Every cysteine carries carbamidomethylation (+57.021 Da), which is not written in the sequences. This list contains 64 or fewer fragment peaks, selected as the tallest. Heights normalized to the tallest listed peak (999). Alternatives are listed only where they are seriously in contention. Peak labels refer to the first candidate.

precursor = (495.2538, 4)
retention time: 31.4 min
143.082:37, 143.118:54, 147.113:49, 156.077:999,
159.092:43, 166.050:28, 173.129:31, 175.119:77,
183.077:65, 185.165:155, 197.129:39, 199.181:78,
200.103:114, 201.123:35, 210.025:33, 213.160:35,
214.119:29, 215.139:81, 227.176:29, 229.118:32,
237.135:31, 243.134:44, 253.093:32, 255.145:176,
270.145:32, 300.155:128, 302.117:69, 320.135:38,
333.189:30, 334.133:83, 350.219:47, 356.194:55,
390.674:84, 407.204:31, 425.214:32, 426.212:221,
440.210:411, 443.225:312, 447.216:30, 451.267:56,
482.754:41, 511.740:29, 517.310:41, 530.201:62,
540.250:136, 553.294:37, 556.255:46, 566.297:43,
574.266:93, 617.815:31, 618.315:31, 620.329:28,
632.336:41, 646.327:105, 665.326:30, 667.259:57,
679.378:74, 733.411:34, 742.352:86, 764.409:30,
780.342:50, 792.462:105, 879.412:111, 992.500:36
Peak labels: 156.077 = y1, 255.145 = y2, 356.194 = y3, 443.225 = y4, 574.266 = y5, 213.160 = b2, 350.219 = b3, 742.352 = b6, 879.412 = b7, 440.210 = b7(2+), 992.500 = b8, 553.294 = b9(2+), 617.815 = b10(2+), 646.327 = b11(2+), 237.135 = y2-H2O, 425.214 = y4-H2O, 556.255 = y5-H2O, 185.165 = a2, 173.129 = internal TV-CO, 199.181 = internal II-CO, 201.123 = internal TV, 215.139 = internal IE-CO, 227.176 = internal II, 243.134 = internal IE, 253.093 = internal HD, 300.155 = internal IEG, 530.201 = internal HDNY, 618.315 = b10(2+) iso1
Possible peptides:
#1 VIHDNYHIIEGLMSTVH, secure
PTMs: none; Chemical formula: C88H136N24O26S; Theoretical neutral mass: 1976.9778 Da; Precursor mass error: +4.2 ppm; Share of listed intensity explained: 62%; Precursor neutral mass: 1976.986 Da

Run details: Cleavage enzyme: trypsin. Acquisition details: instrument Q Exactive, fragmentation HCD.